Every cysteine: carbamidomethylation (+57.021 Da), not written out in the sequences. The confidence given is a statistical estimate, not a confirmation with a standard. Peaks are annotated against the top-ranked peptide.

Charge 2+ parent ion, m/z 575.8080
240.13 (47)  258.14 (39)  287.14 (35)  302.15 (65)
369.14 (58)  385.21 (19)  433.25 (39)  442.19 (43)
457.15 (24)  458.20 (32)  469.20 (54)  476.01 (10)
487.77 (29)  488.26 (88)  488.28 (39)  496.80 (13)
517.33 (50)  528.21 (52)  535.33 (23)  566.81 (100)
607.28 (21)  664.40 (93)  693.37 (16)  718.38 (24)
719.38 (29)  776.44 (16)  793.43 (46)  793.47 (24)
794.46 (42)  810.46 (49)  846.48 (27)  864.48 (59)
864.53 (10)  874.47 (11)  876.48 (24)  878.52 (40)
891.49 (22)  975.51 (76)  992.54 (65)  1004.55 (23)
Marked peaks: 517.33 [y4] | 664.40 [y5] | 793.43 [y6] | 864.48 [y7] | 992.54 [y8] | 287.14 [b3] | 258.14 [y2-H2O] | 846.48 [y7-H2O] | 975.51 [y8-NH3] | 487.77 [y8-H2O^2+] | 488.26 [y8-NH3^2+] | 469.20 [b5-H2O] | 566.81 [precursor-H2O^2+]
Suggested sequence: GTQAEFLKEK
Confidence: high, 99%
Next best: none in contention
PTMs: none
Formula: C51H83N13O17
Precursor mass error: -1.3 ppm
Bonds covered: 5 of 9
Observed mass: 1149.601 Da

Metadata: This one is from Flavobacterium johnsoniae. Sample conditions: medium: CYE medium. Digestion of the proteins employed trypsin. The spectra were recorded on timsTOF Pro.